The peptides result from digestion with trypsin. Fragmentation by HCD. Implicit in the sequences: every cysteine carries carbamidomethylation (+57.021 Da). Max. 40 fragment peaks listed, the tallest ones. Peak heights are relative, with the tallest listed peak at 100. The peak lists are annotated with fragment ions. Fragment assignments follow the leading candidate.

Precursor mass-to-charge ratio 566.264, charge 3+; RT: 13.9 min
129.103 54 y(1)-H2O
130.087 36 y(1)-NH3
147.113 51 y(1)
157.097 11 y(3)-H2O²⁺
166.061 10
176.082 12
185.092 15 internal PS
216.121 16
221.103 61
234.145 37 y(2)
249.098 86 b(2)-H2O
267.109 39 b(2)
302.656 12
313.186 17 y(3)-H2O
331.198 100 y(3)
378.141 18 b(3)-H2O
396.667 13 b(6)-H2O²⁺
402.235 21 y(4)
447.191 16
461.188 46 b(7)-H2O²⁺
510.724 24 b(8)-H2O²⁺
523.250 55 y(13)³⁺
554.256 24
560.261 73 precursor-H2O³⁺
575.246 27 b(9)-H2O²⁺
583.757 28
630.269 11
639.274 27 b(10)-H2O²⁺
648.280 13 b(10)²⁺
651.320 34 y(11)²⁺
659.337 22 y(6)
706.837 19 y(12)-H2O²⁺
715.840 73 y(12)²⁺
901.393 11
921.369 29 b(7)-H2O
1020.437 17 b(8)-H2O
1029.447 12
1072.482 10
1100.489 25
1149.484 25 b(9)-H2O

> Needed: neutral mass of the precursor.
It is 1695.770 Da, since (m/z − 1.00728) × 3 gives that value.

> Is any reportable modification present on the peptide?
None to report.

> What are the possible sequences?
EHEEREEVEQAPSK [99%]